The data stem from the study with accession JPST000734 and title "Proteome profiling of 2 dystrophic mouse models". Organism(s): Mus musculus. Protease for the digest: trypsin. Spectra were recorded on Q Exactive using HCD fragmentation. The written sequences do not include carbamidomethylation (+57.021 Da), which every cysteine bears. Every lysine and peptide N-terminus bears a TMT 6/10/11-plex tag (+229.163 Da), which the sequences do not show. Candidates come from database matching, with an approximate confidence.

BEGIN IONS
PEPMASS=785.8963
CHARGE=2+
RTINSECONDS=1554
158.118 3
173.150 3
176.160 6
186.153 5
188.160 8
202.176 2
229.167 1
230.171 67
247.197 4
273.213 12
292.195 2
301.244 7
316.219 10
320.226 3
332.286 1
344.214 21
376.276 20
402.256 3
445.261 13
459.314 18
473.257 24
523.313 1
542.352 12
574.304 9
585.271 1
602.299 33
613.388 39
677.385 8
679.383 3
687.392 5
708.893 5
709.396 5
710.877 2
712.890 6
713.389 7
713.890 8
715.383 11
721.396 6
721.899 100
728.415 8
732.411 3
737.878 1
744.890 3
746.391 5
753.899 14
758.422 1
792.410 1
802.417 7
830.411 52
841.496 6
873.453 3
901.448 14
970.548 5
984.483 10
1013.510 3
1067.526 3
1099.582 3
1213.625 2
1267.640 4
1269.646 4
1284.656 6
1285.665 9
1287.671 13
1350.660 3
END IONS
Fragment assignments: 376.28 = y1, 523.31 = y2, 344.21 = b1, 473.26 = b2, 602.30 = b3, 715.38 = b4, 830.41 = b5, 901.45 = b6, 459.31 = y2-CH4SO, 677.39 = y4-CH4SO, 792.41 = y5-CH4SO, 585.27 = b3-NH3, 984.48 = b7-CH4SO, 316.22 = a1, 445.26 = a2, 574.30 = a3, 687.39 = a4, 802.42 = a5, 873.45 = a6, 753.90 = precursor-CH4SO++, 230.17 = whole tag
Peptide: NEELDAM[Oxidation]M[Oxidation]K
Estimated confidence: firm
PTMs: oxidation on M7 and oxidation on M8 | Formula: C59[13C]8H113N13[15N]2O23S2 | Monoisotopic mass: 1569.7784 Da | Error: -0.2 ppm | Intensity explained: 51% | Cleavages seen: 8 of 8 | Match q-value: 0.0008